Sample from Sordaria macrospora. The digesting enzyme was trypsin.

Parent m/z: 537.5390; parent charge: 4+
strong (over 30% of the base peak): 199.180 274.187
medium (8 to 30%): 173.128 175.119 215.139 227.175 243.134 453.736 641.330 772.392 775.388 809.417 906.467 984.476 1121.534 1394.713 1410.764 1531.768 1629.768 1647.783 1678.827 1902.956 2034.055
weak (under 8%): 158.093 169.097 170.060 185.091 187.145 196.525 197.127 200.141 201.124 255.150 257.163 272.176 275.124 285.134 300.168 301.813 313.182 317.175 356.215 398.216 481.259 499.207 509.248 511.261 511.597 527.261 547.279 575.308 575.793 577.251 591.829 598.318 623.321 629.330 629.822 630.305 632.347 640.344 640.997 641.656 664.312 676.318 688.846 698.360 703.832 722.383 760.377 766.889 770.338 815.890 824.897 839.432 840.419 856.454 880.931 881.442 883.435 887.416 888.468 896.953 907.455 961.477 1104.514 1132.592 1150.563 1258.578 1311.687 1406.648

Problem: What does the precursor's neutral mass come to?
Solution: 2146.127 Da, i.e. (m/z − 1.00728) × 4.

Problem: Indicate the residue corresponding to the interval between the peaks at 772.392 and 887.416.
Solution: For a gap of 115.024, the match is aspartate (D), with residue mass 115.027.

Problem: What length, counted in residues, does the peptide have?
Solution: The peptide has 18 residues.

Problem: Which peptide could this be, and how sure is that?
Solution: LLEIFHHTLRDPQSADVR
Probability correct: 99%

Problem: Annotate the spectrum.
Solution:
mz,ion
175.119,y(1)
274.187,y(2)
547.279,y(5)
772.392,y(7)
887.416,y(8)
629.330,y(11)(2+)
1394.713,y(12)
1531.768,y(13)
511.261,y(13)(3+)
1678.827,y(14)
640.997,y(16)(3+)
2034.055,y(17)
227.175,b(2)
356.215,b(3)
158.093,y(1)-NH3
257.163,y(2)-NH3
688.846,y(12)-H2O(2+)
1902.956,y(16)-H2O
199.180,a(2)
187.145,int. TL-CO
197.127,int. TL-H2O
215.139,int. TL
243.134,int. LE
275.124,int. HH
285.134,int. FH
398.216,int. IFH
527.261,int. EIFH

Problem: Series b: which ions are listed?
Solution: b2 and b3.

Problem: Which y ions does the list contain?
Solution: y1, y2, y5, y7, y8, y11, y12, y13, y14, y16 and y17.

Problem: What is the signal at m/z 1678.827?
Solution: For m/z 1678.827, the assignment is y(14): the last 14 residues (FHHTLRDPQSADVR), charge 1+.

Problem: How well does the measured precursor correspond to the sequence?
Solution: theoretical_mz=537.5394; error=-0.7 ppm.